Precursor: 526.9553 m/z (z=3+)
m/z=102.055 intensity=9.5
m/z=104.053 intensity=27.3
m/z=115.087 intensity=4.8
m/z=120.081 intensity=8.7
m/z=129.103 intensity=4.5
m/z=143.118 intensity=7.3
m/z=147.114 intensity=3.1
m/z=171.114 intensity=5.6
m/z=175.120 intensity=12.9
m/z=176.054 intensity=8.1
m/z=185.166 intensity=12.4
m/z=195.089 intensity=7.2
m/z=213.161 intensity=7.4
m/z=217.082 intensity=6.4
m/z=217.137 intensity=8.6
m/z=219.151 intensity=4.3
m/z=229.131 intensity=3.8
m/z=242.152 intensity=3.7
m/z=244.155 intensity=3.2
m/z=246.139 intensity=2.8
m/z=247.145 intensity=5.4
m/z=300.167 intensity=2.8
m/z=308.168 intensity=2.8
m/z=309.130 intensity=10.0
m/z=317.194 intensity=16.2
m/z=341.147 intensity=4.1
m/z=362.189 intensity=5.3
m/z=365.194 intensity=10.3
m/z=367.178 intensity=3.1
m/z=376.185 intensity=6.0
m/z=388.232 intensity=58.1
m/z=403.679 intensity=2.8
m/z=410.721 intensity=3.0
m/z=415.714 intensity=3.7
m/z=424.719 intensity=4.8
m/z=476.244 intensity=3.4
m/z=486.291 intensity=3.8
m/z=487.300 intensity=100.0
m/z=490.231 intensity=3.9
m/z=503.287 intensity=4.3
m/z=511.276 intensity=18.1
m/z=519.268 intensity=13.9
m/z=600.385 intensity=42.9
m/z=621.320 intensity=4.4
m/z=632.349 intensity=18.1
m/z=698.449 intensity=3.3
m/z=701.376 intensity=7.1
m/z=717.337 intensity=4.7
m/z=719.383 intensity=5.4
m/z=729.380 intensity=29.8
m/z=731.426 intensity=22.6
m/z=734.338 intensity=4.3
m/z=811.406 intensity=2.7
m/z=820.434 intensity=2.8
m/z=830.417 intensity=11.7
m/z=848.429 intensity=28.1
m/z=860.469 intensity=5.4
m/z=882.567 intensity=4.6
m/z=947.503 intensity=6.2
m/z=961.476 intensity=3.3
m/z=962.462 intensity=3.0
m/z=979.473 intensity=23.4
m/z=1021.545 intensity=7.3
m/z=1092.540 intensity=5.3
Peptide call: GHNPLLSEMIVAAAR (0.99)
Modified residues: none; Formula: C68H115N21O20S; Calculated monoisotopic mass: 1577.8348 Da; Precursor error: +5.9 ppm; Matched intensity: 72%; Backbone bonds with an ion: 11 of 14; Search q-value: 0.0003; Observed mass: 1577.844 Da; Order not fixed by the main ion series: G1-H2, P4-L5
Labelled peaks:
102.055: immonium E
104.053: immonium M
143.118: VA-CO internal
171.114: VA internal
175.120: y1
185.166: IV-CO internal
195.089: b2
213.161: IV internal
217.082: SE internal
229.131: y2-NH3
242.152: VAA internal
244.155: y5^2
300.167: y3-NH3
308.168: b6-NH3^2
309.130: b3
317.194: y3
388.232: y4
415.714: b8-H2O^2
424.719: b8^2
487.300: y5
519.268: b5
600.385: y6
632.349: b6
701.376: b7-H2O
719.383: b7
731.426: y7
820.434: a8
830.417: b8-H2O
848.429: b8
860.469: y8
947.503: y9
979.473: b9

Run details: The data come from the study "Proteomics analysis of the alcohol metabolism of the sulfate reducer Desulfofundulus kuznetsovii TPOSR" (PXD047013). This one is from Desulfofundulus sp. TPOSR. Recorded for this sample: strain: TPOSR (DSM 110707); genome: GCF_011393055.1; material: cells; treatment: lactate (20 mM) as electron donor; time: mid-exponential phase. The peptides result from digestion with trypsin. For these measurements the instrument was Orbitrap Exploris 480 and fragmentation was done by HCD.